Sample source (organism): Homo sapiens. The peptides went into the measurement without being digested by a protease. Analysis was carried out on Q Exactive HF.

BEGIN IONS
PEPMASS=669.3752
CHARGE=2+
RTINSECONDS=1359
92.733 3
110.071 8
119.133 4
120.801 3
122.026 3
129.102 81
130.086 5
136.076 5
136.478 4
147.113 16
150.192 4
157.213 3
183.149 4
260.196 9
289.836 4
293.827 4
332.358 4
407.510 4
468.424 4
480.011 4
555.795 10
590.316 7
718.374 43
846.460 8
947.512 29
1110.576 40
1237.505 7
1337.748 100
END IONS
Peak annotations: {"147.113": "y1 +K", "260.196": "y2 +L", "590.316": "y6", "718.374": "y8 +GA", "846.460": "y9 +K", "947.512": "y10 +T", "1110.576": "y11 +Y", "555.795": "y11^2", "129.102": "y1-H2O", "130.086": "y1-NH3", "1337.748": "precursor", "136.076": "Imm-Y"}
Peptide call: KVYTKGAGSGELK
ID confidence: high, 99%
Modified residues: none; Mass error: +0.6 ppm; Backbone bonds with an ion: 7 of 12; Organism: Homo sapiens; Order not fixed by the main ion series: K1-V2, G6-A7, G8-E11